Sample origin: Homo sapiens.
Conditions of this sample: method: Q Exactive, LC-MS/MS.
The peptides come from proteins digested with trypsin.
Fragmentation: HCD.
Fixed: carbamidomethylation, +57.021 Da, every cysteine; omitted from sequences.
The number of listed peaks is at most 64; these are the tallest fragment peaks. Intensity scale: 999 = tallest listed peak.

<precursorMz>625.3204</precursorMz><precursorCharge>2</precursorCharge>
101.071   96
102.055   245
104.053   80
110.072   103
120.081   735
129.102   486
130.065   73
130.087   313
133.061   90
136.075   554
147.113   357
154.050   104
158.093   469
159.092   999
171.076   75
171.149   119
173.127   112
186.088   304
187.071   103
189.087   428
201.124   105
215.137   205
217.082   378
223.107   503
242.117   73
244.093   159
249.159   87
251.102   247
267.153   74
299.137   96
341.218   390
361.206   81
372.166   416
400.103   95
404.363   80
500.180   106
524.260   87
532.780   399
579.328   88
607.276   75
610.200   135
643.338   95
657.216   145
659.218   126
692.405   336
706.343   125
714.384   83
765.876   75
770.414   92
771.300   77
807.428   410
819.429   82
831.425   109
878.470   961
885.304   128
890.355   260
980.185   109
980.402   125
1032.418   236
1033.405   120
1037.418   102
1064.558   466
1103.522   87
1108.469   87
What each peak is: y1+ +K at 147.113, y4+ +ERF at 579.328, y5+ +I at 692.405, y6+ +D at 807.428, y7+ +A at 878.470, y8+ +W at 1064.558, y8++ at 532.780, b2+ +NA at 186.088, b3+ +W at 372.166, b9+ at 1103.522, y1-H2O+ at 129.102, y1-NH3+ at 130.087, y8-NH3++ at 524.260, a2+ at 158.093, int. AD at 187.071, imm(E) at 102.055, imm(F) at 120.081, imm(W) at 159.092
Peptide matches:
1. NAWADIERFK | very strong, 99%
Precursor error: +0.9 ppm
Explained intensity: 51%
Protein match: Sorting nexin-4 (SNX4, O95219)